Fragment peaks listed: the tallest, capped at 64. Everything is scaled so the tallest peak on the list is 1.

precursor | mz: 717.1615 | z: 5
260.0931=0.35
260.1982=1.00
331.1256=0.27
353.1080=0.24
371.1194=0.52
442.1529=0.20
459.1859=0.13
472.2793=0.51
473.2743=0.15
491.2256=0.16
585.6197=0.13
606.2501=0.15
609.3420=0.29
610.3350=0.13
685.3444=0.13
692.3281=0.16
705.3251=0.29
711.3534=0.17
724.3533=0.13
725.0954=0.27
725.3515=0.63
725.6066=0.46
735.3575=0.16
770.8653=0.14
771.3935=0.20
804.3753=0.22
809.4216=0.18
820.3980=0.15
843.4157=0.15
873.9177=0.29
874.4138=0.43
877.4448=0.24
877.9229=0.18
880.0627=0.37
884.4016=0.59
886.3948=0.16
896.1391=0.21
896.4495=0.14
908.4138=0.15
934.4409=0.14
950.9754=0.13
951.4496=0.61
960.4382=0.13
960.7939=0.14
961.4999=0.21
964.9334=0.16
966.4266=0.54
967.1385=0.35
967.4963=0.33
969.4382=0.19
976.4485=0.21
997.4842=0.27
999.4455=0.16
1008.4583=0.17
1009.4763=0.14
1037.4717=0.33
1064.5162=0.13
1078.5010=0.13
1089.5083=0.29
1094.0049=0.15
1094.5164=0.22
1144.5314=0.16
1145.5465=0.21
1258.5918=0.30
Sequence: LLQDSGAPDGTLNIIH[Carbamidomethyl]GQHEAVNFIC[Carbamidomethyl]DHPDIK
Confidence: 15%
Close rivals: LLQDSGAPDGTLNIIHGQH[Carbamidomethyl]EAVNFIC[Carbamidomethyl]DHPDIK (confidence 15%)
Neutral mass: 3580.771 Da
Ion assignments, assuming the first: [(260.20, "y2"), (472.28, "y4"), (609.34, "y5"), (724.35, "y6"), (884.40, "y7"), (997.48, "y8"), (1144.53, "y9"), (1258.59, "y10"), (1037.47, "y17^2"), (1094.00, "y18^2"), (685.34, "b7"), (770.87, "y13-NH3^2"), (843.42, "b16-NH3^2"), (331.13, "int QDS")]

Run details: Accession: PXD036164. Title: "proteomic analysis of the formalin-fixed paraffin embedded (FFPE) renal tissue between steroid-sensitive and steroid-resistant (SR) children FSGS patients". Derived from Homo sapiens. Experimental condition: material: kidney biopsy, formalin-fixed paraffin-embedded; clinical group: focal segmental glomerulosclerosis (children). Enzyme: trypsin. These are HCD spectra acquired on Q Exactive HF.